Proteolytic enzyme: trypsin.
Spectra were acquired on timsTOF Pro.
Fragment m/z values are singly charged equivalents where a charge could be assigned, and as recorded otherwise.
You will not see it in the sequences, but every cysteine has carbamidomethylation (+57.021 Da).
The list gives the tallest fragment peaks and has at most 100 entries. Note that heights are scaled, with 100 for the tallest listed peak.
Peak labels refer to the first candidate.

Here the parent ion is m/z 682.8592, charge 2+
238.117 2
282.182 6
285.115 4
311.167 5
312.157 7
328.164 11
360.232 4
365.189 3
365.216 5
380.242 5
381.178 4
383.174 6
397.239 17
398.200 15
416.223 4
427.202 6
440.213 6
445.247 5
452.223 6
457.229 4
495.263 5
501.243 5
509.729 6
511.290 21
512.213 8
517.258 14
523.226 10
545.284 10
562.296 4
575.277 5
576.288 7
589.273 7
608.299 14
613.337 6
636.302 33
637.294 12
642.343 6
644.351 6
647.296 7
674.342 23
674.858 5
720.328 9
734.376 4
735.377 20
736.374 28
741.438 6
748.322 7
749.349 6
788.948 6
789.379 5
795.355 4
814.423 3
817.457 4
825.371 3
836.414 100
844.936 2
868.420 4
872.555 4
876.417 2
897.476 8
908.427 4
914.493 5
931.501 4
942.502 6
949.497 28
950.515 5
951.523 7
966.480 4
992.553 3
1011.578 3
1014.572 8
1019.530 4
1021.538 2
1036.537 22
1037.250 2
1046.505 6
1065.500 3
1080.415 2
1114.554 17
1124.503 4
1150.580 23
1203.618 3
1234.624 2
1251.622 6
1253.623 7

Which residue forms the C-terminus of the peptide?
Lysine, symbol K.

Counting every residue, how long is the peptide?
The peptide is 12 residues long.

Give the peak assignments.
b3-H2O 311.17 | b3-NH3 312.16 | b4-H2O 398.20 | b5-H2O 511.29 | y4 523.23 | y5 636.30 | p-NH3^2 674.34 | y6 735.38 | y7 836.41 | y8-H2O 931.50 | y8 949.50 | y9 1036.54 | y10 1150.58 | y11 1251.62

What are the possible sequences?
ITNSLTVLCSEK (prob. 99%)